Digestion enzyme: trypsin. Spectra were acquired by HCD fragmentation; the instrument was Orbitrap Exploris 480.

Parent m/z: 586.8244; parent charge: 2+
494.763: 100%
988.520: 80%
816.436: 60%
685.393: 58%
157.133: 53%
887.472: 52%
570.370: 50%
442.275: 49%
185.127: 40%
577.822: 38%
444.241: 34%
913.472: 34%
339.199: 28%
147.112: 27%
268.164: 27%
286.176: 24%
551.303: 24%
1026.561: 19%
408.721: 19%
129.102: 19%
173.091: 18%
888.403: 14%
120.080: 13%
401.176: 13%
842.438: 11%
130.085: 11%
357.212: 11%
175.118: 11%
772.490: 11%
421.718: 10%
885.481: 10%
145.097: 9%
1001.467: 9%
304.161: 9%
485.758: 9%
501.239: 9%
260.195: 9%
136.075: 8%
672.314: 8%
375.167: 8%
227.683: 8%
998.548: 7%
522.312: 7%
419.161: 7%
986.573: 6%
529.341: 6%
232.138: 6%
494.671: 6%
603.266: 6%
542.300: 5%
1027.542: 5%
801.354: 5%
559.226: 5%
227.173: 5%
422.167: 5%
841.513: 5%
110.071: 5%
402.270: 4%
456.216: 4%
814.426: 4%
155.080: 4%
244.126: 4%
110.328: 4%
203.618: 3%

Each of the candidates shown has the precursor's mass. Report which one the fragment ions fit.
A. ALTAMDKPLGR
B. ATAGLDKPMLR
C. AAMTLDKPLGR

Choice A (ALTAMDKPLGR). Totals of matched b and y ions: 15 for A, 5 for B and 8 for C.

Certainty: 0.99
Assigned peaks: 494.763 [y9^2], 988.520 [y9], 816.436 [y7], 685.393 [y6], 157.133 [a2], 887.472 [y8], 570.370 [y5], 442.275 [y4], 185.127 [b2], 577.822 [precursor-H2O^2], 444.241 [y8^2], 339.199 [b4-H2O], 268.164 [b3-H2O], 286.176 [b3], 551.303 [y10^2], 408.721 [y7^2], 173.091 [int(TA)], 357.212 [b4], 175.118 [y1], 145.097 [int(TA-CO)], 485.758 [y9-H2O^2], 375.167 [int(MDK)], 232.138 [y2], 542.300 [y10-H2O^2], 155.080 [int(TA-H2O)], 244.126 [int(DK)]